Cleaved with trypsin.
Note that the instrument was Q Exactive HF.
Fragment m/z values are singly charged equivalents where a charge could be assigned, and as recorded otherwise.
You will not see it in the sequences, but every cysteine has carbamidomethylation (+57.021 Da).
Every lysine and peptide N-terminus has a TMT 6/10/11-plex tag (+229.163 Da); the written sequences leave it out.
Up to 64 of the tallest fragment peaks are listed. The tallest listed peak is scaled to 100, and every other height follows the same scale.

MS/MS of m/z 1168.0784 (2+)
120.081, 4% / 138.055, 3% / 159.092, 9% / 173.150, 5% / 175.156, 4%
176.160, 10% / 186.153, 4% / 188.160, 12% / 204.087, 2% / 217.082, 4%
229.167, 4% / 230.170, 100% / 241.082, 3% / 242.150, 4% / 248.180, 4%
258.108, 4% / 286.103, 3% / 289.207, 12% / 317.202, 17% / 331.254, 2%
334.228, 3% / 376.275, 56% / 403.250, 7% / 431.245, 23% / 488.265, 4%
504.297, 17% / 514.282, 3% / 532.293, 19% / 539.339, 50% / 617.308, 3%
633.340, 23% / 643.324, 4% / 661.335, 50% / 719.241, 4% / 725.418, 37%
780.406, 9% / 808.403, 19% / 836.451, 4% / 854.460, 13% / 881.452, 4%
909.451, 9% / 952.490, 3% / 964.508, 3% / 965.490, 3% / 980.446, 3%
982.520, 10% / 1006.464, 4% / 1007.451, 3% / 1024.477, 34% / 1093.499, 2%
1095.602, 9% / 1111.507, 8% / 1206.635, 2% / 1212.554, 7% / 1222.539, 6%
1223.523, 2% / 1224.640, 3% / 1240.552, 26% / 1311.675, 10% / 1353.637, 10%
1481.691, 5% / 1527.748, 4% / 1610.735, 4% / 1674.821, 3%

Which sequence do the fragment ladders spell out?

The precursor is at m/z 1168.0784, its charge is 2+, and its neutral mass is 2334.142 Da.

y ions, from the C-terminus, starting at water plus a proton (19.018):
y1 376.275: +357.257 = K(+229.16)
y2 539.339: +163.064 = Y
y3 725.418: +186.079 = W
y4 854.460: +129.042 = E
y5 982.520: +128.060 = Q
y6 1095.602: +113.082 = L/I
y7 1224.640: +129.038 = E
y8 1311.675: +87.035 = S
y10 1527.748: +216.073 = maybe D + T, or E + S; order not shown
y11 1674.821: +147.073 = F
Delta mass, final y ion to intact peptide (MH+): 660.33 = a gap (residues unknown)

With a proton (1.007) as the starting point, the b ladder from the N-terminus reads:
b1 317.202: +316.195 = S with the terminal +229.16
b2 431.245: +114.043 = N
b3 532.293: +101.048 = T
b4 661.335: +129.042 = E
b5 808.403: +147.068 = F
b6 909.451: +101.048 = T
b7 1024.477: +115.026 = D
b8 1111.507: +87.030 = S
b9 1240.552: +129.045 = E
b10 1353.637: +113.085 = L/I
b11 1481.691: +128.054 = Q
b12 1610.735: +129.044 = E
Gap from the last b ion to MH+ - H2O: 706.40 = a gap (residues unknown)

The spectrum is assigned to SNTEFTDSEIQEWYK, calculated mass 2334.142 Da. The masses do not tell L from I, so that choice is not read from the ladders.

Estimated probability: 0.99
Assigned peaks: {"376.275": "y1", "539.339": "y2", "725.418": "y3", "854.460": "y4", "982.520": "y5", "1095.602": "y6", "1224.640": "y7", "1311.675": "y8", "1527.748": "y10", "1674.821": "y11", "317.202": "b1", "431.245": "b2", "532.293": "b3", "661.335": "b4", "808.403": "b5", "909.451": "b6", "1024.477": "b7", "1111.507": "b8", "1240.552": "b9", "1353.637": "b10", "1481.691": "b11", "1610.735": "b12", "836.451": "y4-18", "964.508": "y5-18", "965.490": "y5-17", "1206.635": "y7-18", "514.282": "b3-18", "643.324": "b4-18", "1006.464": "b7-18", "1007.451": "b7-17", "1093.499": "b8-18", "1222.539": "b9-18", "1223.523": "b9-17", "289.207": "a1", "403.250": "a2", "504.297": "a3", "633.340": "a4", "780.406": "a5", "881.452": "a6", "1212.554": "a9", "217.082": "int. TD", "242.150": "int. IQ", "258.108": "int. QE", "120.081": "Imm-F", "159.092": "Imm-W", "230.170": "tag ion"}